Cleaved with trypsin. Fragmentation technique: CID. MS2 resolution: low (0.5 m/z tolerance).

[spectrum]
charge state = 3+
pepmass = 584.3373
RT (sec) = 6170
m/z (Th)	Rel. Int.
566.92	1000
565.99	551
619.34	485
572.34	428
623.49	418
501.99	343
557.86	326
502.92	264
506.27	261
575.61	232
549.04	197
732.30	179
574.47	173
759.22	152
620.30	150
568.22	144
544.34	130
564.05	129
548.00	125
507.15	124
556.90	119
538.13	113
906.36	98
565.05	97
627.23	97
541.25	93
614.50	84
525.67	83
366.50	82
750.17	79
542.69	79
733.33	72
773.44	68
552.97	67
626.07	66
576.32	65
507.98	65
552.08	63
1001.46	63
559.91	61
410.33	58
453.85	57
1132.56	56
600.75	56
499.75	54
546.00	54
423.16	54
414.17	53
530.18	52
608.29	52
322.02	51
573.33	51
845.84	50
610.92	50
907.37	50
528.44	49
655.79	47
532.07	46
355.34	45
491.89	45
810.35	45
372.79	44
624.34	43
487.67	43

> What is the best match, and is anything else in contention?
SFSPLSLLSSILPVYK
P(correct): 99%

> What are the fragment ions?
b3+ at 322.02 | b8++ at 423.16 | y8++ at 453.85 | y4+ at 506.27 | b5+ at 532.07 | b11-H2O++ or y10-H2O++ at 557.86 | y10++ or b11++ at 566.92 | b12-H2O++ at 614.50 | y5+ at 619.34 | y5+ isotope at 620.30 | b12++ at 623.49 | b7+ or y6+ at 732.30 | y14++ at 759.22 | y8+ at 906.36 | y8+ isotope at 907.37